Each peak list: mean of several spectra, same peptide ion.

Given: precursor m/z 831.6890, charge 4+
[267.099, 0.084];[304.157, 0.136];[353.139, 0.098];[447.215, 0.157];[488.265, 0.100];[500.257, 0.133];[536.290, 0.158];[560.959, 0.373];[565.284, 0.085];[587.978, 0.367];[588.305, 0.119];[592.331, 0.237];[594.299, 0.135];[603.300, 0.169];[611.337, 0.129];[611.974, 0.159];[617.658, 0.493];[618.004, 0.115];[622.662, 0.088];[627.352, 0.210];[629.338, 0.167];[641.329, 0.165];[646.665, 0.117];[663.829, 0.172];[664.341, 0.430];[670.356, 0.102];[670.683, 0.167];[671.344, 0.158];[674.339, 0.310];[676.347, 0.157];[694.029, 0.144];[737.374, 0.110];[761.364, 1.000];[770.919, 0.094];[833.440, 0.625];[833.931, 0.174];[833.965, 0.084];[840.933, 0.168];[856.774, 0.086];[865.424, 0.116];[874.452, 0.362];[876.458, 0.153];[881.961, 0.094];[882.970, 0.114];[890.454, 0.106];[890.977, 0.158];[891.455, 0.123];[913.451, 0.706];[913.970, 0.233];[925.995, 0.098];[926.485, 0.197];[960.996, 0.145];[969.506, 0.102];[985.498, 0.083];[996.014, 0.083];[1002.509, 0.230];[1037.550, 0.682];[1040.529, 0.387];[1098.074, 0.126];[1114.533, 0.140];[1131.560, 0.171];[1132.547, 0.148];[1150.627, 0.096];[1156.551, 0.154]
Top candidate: HQGIVPPRPTVAPENSVASAALEQLSAAEVER
Estimated confidence: 0.90
Competing matches: -
Mods: none; Chemical formula: C143H235N43O48; Theoretical neutral mass: 3322.7270 Da
Fragment matches:
761.364: y7
617.658: b18+++
1040.529: b21++
560.959: b16+++
874.452: y8
674.339: y6
913.970: y18-H2O++
1002.509: y9
627.352: b12++
926.485: b18++ isotope
1131.560: y10
603.300: y5
840.933: b16++
670.683: b20+++ isotope
1132.547: y10 isotope
960.996: b19-NH3++
694.029: b21+++
1114.533: y10-NH3
304.157: y2
646.665: b19+++
737.374: y14++
890.454: b17++
969.506: b19++
670.356: b20+++
925.995: b18++
881.961: b17-NH3++
996.014: b20-H2O++
985.498: y9-NH3

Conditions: Sampled organism(s): Zea mays. Fragmentation: CID.